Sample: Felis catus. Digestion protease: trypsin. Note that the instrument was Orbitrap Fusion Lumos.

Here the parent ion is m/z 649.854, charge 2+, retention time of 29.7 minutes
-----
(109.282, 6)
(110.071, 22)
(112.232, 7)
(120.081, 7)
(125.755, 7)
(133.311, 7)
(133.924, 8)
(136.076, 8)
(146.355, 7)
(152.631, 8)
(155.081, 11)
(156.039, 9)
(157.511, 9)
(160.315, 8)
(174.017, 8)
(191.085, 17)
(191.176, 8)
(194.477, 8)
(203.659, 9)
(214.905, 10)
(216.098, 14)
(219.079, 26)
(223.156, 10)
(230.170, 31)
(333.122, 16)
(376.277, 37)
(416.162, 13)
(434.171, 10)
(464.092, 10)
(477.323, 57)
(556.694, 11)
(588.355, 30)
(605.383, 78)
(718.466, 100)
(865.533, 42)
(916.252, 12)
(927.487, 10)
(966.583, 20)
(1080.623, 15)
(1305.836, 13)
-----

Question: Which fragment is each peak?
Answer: 376.277 y1, 477.323 y2, 605.383 y3, 718.466 y4, 865.533 y5, 966.583 y6, 1080.623 y7, 219.079 b2, 333.122 b3, 434.171 b4, 588.355 y3-NH3, 155.081 b2-CH4SO, 416.162 b4-H2O, 191.085 a2, 216.098 NT internal, 120.081 imm(F), 230.170 intact tag

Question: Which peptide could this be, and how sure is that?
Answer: M(ox)ANTFIQTK(tmt), near certain, 99%

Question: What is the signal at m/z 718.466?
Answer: m/z 718.466, ion y4, the last 4 residues (IQTK), charge 1+.

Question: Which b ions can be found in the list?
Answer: b2, b3 and b4.